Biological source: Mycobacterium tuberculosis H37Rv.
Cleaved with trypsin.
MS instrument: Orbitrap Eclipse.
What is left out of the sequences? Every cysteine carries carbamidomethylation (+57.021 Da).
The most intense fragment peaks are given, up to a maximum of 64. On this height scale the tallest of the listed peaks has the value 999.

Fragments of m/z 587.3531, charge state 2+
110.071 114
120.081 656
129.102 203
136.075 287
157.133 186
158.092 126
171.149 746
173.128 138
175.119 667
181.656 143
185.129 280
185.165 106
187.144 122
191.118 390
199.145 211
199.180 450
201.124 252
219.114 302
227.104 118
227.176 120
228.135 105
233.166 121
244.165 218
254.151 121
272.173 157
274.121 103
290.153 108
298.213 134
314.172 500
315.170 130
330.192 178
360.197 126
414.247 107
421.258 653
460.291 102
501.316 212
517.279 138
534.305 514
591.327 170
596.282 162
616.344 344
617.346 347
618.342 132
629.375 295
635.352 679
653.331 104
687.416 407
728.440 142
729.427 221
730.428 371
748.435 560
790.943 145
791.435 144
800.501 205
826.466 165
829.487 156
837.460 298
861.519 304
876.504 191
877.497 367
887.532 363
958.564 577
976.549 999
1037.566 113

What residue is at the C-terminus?
Arginine, R.

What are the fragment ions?
y1 = 175.119; y4 = 414.247; y6 = 616.344; y7 = 729.427; y8 = 876.504; b2 = 185.129; b3 = 298.213; y1-NH3 = 158.092; a2 = 157.133; imm. F = 120.081

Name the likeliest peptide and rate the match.
LALFLTTPAAR
Estimated probability: 99%
Competing matches: n/a

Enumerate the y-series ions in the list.
y1, y4, y6, y7 and y8.

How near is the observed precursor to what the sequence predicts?
The error is -0.1 ppm relative to the theoretical m/z of 587.3531.